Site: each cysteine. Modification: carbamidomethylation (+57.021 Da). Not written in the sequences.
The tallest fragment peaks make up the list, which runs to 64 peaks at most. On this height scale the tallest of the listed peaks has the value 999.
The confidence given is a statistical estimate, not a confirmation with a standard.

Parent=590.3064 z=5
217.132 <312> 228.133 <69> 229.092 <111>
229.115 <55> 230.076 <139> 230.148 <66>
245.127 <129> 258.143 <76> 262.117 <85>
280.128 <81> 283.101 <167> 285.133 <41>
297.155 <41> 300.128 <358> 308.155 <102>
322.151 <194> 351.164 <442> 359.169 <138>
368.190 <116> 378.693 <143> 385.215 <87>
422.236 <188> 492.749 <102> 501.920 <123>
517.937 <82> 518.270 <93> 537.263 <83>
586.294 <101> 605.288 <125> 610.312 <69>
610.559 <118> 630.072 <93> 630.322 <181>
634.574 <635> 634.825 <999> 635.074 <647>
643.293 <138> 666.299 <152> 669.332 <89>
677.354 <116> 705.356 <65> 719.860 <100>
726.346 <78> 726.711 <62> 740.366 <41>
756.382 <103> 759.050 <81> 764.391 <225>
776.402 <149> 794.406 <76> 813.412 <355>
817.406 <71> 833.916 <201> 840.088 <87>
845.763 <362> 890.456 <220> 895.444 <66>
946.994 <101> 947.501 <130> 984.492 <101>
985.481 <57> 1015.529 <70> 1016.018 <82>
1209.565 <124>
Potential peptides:
1. ANNIPFNFHLIDLTKGEQTKEDFQK: firm
Modifications: none; Molecular formula: C133H203N35O41; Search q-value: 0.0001; Protein match: glutathione transferase (TRIADDRAFT_63117, B3S2J1); Measured neutral mass: 2946.496 Da
Ions assigned:
- 258.143: y2-NH3
- 283.101: b3-NH3
- 300.128: b3
- 359.169: internal PFN
- 422.236: y3
- 517.937: y13 3+
- 518.270: y13 3+ isotope
- 537.263: y4
- 605.288: y10 2+
- 643.293: internal PFNFH
- 666.299: y5
- 669.332: y11 2+
- 677.354: y17 3+
- 719.860: y12 2+
- 756.382: internal PFNFHL
- 764.391: y19 3+
- 776.402: y13 2+
- 794.406: y6
- 813.412: y20 3+
- 833.916: y14 2+
- 845.763: y21 3+
- 890.456: y15 2+
- 895.444: y7
- 946.994: y16 2+
- 947.501: y16 2+ isotope
- 1015.529: y17 2+
- 1209.565: y10

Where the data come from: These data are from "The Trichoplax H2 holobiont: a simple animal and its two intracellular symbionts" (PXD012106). The sample originates from Trichoplax sp. H2. Experimental condition: material: whole animals. Digestion was done with trypsin. Instrument = Q Exactive; fragmentation = HCD.